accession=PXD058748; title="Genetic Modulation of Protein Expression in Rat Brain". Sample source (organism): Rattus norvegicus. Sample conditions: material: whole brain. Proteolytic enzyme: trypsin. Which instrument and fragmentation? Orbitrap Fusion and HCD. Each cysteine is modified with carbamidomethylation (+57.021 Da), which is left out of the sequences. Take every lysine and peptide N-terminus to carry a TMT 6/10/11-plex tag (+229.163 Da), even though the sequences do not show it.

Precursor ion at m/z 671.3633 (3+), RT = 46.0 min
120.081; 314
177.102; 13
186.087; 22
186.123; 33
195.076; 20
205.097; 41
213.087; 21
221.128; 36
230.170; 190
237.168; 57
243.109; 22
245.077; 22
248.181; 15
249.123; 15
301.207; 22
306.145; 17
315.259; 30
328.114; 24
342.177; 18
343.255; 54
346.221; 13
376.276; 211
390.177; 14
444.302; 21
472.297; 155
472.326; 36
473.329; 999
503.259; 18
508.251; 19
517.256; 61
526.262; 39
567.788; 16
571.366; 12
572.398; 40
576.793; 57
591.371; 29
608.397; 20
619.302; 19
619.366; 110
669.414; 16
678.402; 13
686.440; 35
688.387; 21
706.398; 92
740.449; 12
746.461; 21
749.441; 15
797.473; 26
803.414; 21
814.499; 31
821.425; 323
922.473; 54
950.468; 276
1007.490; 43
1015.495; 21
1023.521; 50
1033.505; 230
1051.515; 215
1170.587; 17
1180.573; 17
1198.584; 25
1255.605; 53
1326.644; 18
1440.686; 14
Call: LEFSDETFGANVPK (confidence 99%)
Mods: only the fixed ones
Mass error: +0.6 ppm
Share of listed intensity explained: 88%
Protein: Elongation factor G, mitochondrial (Gfm1, Q07803)
Taxon: Rattus norvegicus
Precursor neutral mass: 2011.068 Da
Ions assigned: 473.329 (y_2), 821.425 (b_5), 120.081 (immonium F), 950.468 (b_6), 1033.505 (b_7-H2O), 1051.515 (b_7), 376.276 (y_1), 230.170 (cleaved tag), 472.297 (b_2), 619.366 (b_3), 706.398 (b_4), 237.168 (y_2(2+)), 343.255 (b_1), 922.473 (a_6), 1255.605 (b_9), 1023.521 (a_7), 205.097 (int FG), 572.398 (y_3), 221.128 (int TF-CO), 686.440 (y_4), 814.499 (y_6), 315.259 (a_1), 591.371 (a_3), 797.473 (y_6-NH3), 1198.584 (b_8), 243.109 (int GAN), 245.077 (int DE), 186.087 (int AN), 444.302 (a_2), 688.387 (b_4-H2O), 803.414 (b_5-H2O), 1326.644 (b_10), 342.177 (int GANV), 306.145 (int TFG), 1170.587 (a_8), 1180.573 (b_8-H2O), 669.414 (y_4-NH3), 249.123 (int TF), 390.177 (int FGAN), 1440.686 (b_11), 678.402 (a_4), 177.102 (int FG-CO), 740.449 (y_5-NH3)